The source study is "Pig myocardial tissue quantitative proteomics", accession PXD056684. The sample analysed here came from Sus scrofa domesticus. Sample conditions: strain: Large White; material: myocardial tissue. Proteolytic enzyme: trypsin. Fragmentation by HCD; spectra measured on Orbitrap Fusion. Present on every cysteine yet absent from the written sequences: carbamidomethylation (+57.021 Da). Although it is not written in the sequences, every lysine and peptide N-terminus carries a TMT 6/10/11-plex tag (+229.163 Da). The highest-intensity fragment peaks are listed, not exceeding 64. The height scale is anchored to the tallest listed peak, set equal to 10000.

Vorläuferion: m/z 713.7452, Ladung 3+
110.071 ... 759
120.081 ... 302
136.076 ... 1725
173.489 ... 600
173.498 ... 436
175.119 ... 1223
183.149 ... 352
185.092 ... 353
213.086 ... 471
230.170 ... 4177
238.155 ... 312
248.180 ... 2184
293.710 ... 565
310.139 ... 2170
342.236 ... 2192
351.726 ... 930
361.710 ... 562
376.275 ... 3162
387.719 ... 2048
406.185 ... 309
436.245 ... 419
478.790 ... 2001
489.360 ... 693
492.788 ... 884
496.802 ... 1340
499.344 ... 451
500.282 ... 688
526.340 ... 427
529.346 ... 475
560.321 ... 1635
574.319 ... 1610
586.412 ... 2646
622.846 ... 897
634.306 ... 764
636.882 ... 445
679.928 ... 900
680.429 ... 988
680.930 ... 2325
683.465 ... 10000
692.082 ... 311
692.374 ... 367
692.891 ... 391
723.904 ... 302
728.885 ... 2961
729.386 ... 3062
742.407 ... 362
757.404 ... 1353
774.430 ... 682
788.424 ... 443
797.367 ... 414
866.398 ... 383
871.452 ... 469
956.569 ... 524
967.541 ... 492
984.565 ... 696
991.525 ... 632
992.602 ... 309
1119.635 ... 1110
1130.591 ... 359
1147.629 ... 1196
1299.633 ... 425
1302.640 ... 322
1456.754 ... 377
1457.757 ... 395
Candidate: TTARDPIYPPDPPIK
Reliability: high, 99%
Modifications: only the fixed ones; Elemental formula: C93[13C]8H161N21[15N]2O27; Error: -0.2 ppm; Explained intensity: 67%; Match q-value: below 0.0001; Measured neutral mass: 2138.214 Da; Stretches of unproven order: T1-D5, P10-D11
Peaks accounted for: 136.076 Y immonium, 185.092 DP-CO internal, 213.086 DP internal, 230.170 cleaved tag, 293.710 y3++, 310.139 PPD internal, 342.236 y4++, 376.275 y1, 387.719 b5++, 436.245 b6++, 489.360 y2, 492.788 b7++, 496.802 y7++, 574.319 b8++, 586.412 y3, 622.846 b9++, 683.465 y4, 728.885 b11++, 729.386 b11++ M+1, 757.404 b5-NH3, 774.430 b5, 956.569 a7, 967.541 b7-NH3, 984.565 b7, 992.602 y7, 1119.635 a8, 1147.629 b8, 1456.754 b11, 1457.757 b11 M+1